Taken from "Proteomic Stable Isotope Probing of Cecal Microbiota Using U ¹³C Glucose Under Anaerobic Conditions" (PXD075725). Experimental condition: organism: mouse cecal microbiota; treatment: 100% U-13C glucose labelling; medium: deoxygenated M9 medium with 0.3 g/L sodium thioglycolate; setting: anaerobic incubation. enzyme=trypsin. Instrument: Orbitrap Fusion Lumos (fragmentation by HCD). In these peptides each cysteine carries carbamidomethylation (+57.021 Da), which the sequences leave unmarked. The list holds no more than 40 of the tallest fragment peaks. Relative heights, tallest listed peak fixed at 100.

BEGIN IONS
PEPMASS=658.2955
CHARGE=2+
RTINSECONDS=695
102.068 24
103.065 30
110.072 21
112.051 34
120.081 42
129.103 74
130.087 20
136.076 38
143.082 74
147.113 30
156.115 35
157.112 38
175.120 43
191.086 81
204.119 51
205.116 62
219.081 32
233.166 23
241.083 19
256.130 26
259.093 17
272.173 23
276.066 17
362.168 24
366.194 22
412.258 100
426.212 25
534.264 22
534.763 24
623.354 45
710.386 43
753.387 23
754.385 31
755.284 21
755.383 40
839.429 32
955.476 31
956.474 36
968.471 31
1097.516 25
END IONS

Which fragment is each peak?
* 129.103 = y1-18
* 130.087 = y1-17
* 147.113 = y1
* 191.086 = a2
* 219.081 = b2
* 412.258 = y4
* 623.354 = y6
* 710.386 = y7
* 839.429 = y8
* 968.471 = y9
* 1097.516 = y10

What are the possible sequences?
SMEEESPNPPAK
How sure: 99%

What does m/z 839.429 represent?
Identity of m/z 839.429: y8 - the last 8 residues (ESPNPPAK), charge 1+.